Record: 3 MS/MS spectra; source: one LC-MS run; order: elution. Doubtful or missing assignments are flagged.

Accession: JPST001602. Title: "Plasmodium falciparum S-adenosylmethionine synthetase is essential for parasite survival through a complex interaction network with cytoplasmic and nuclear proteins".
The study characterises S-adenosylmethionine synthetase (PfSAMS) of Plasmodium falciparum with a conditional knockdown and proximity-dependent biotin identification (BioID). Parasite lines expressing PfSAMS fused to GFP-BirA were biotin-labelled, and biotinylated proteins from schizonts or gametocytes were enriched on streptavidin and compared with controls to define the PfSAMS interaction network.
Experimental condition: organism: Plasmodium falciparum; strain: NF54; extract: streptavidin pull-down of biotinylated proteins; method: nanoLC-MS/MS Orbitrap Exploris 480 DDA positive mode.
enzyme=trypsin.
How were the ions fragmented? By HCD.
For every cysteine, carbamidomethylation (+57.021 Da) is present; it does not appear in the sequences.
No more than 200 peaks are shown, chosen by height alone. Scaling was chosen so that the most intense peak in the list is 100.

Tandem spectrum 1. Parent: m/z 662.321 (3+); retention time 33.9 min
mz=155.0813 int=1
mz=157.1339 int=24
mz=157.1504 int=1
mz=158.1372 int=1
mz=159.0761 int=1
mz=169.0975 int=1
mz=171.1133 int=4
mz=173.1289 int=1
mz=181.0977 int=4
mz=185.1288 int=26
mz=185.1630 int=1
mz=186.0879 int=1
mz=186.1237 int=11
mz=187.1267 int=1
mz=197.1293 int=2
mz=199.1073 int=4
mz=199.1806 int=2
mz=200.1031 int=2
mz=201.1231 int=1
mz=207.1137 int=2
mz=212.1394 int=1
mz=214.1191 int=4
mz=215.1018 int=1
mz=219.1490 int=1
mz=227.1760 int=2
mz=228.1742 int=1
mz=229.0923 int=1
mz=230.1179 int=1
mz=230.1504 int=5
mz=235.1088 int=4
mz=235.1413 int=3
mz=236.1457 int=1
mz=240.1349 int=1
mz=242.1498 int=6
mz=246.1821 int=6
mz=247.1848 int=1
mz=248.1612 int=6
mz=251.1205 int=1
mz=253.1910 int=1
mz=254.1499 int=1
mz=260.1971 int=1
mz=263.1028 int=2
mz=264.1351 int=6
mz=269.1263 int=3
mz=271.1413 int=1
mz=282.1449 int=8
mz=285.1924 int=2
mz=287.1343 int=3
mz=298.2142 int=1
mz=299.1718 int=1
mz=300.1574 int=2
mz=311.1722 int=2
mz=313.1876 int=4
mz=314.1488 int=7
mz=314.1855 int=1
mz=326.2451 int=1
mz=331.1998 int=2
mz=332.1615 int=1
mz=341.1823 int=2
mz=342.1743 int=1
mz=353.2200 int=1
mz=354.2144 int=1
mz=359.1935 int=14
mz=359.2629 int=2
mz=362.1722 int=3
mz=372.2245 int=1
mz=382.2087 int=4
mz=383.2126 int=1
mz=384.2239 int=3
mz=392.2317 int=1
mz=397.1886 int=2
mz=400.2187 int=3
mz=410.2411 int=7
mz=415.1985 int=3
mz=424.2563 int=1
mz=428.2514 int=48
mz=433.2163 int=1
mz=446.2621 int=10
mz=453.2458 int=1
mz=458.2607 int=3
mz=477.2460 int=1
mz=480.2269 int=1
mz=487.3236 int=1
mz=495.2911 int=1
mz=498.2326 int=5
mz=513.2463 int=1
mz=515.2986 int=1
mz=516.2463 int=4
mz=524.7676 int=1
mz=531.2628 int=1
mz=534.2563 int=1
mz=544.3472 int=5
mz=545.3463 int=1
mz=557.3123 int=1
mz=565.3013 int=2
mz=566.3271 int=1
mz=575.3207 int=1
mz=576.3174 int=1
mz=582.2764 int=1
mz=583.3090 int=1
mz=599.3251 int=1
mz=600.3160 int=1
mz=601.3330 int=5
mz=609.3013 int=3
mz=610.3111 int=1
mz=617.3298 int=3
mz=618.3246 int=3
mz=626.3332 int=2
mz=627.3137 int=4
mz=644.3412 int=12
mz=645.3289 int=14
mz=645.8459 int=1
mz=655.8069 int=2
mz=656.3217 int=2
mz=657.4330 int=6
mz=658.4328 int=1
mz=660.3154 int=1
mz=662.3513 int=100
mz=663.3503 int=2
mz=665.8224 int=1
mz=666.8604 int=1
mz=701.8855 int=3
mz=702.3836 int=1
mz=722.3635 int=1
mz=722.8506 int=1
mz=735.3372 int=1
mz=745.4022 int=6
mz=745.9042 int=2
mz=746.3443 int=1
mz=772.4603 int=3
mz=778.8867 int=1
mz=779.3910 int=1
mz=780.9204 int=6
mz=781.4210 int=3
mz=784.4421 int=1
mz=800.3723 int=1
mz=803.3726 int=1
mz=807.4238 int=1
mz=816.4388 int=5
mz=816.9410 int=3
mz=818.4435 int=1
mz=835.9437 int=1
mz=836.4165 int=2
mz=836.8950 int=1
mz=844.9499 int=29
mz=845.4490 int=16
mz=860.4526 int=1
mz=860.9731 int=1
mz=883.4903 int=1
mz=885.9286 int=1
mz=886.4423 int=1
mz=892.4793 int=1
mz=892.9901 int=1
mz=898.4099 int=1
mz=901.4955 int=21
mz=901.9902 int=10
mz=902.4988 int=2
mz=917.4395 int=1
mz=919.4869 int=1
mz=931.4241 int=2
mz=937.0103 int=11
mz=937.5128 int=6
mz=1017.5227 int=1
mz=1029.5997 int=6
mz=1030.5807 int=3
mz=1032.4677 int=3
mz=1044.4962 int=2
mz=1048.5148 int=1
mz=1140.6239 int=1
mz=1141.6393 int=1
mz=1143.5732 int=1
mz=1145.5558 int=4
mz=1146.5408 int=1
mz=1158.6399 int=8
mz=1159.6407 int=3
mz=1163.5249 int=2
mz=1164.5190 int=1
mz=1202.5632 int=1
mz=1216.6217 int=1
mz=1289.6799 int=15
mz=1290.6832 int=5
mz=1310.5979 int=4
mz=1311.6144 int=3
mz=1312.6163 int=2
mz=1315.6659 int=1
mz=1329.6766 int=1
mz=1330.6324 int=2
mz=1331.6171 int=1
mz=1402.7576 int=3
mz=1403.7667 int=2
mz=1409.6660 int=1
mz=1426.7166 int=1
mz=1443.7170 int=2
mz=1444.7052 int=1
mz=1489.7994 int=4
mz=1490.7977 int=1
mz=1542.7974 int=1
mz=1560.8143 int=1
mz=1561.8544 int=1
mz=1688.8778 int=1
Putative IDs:
#1 NVVDFVFDDDNKVCGIK at M+1	weak, 60%
#2 other	weak, 40%
Annotated peaks: 186.12 -> a2 | 187.13 -> a2+i | 214.12 -> b2 | 260.20 -> y2 | 285.19 -> a3 | 313.19 -> b3 | 477.25 -> y4 | 516.25 -> y9-NH3^2 | 524.77 -> y9^2 | 576.32 -> y5 | 582.28 -> y10^2 | 655.81 -> y11^2 | 656.32 -> precursor-NH3^3 | 778.89 -> y13^2 | 779.39 -> y13^2+i | 818.44 -> y7 | 885.93 -> y15^2 | 1048.51 -> y9 | 1163.52 -> y10 | 1164.52 -> y10+i | 1310.60 -> y11 | 1409.67 -> y12

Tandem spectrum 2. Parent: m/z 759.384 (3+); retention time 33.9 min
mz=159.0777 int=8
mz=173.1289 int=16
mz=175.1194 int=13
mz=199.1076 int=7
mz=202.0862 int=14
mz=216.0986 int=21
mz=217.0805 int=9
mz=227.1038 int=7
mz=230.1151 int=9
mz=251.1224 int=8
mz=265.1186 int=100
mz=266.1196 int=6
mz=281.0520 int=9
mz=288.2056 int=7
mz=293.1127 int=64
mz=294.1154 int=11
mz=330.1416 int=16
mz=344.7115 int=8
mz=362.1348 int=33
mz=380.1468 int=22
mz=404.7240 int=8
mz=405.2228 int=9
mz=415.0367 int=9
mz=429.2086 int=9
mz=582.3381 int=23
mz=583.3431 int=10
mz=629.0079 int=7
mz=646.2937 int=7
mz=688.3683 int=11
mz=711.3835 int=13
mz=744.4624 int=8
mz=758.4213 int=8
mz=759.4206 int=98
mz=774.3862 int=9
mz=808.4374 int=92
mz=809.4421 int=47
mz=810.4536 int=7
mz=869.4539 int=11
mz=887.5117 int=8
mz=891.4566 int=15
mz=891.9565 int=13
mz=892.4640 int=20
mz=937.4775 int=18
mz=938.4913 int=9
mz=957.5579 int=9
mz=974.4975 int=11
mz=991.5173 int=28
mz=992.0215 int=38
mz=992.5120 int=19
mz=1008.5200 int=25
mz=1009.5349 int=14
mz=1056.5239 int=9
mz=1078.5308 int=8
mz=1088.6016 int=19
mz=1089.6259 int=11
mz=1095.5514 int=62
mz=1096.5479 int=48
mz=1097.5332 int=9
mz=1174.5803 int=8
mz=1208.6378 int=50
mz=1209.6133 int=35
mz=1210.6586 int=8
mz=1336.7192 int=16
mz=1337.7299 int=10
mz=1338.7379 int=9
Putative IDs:
#1 YESITDTQKLSAEPEFFIR at M+2	very strong, 99%
PTMs: none; Elemental formula: C103H156N24O34; Explained intensity: 66%; Backbone bonds with an ion: 13 of 18
Annotated peaks: 159.08 -> int SA | 175.12 -> y1 | 199.11 -> int EP-CO | 217.08 -> int ES | 227.10 -> int EP | 230.12 -> int TQ | 265.12 -> a2 | 266.12 -> a2+i | 288.21 -> y2 | 293.11 -> b2 | 294.12 -> b2+i | 362.13 -> b3-H2O | 380.15 -> b3 | 404.72 -> y6^2 | 405.22 -> y6^2+i | 582.34 -> y4 | 583.34 -> y4+i | 711.38 -> y5 | 808.44 -> y6 | 809.44 -> y6+i | 891.46 -> y15^2 | 891.96 -> y15^2+i | 892.46 -> y15^2+2i | 937.48 -> y7 | 991.52 -> y17^2 | 992.02 -> y17^2+i | 1008.52 -> y8 | 1078.53 -> y9-NH3 | 1095.55 -> y9 | 1096.55 -> y9+i | 1208.64 -> y10 | 1336.72 -> y11 | 1337.73 -> y11+i | 1338.74 -> y11+2i

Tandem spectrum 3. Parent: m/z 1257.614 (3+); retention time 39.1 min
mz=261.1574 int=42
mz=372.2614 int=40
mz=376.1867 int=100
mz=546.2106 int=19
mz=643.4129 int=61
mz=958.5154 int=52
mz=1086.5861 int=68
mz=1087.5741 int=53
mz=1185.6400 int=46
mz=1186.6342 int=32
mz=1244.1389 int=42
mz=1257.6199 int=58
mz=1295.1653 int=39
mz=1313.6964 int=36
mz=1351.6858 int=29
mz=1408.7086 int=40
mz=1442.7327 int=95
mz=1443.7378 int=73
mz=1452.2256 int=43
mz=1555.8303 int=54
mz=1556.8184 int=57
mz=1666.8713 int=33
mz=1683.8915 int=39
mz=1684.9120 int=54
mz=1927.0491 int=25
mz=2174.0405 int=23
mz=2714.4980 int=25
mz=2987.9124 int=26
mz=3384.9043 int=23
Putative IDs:
#1 FIDYTNNSDITNSLMDEIQIEQVQAEDGTIKPK at M+1	moderate, 65%
#2 FIDYTNNSDITN[Deamidated]SLMDEIQIEQVQAEDGTIKPK	very weak, 20%
#3 other	very weak, 15%
Annotated peaks for the leading candidate: 261.16 -> b2 | 372.26 -> y3 | 376.19 -> b3 | 643.41 -> y6 | 958.52 -> y9 | 1086.59 -> y10 | 1185.64 -> y11 | 1186.63 -> y11+i | 1313.70 -> y12 | 1442.73 -> y13 | 1443.74 -> y13+i | 1555.83 -> y14 | 1666.87 -> y15-NH3 | 1683.89 -> y15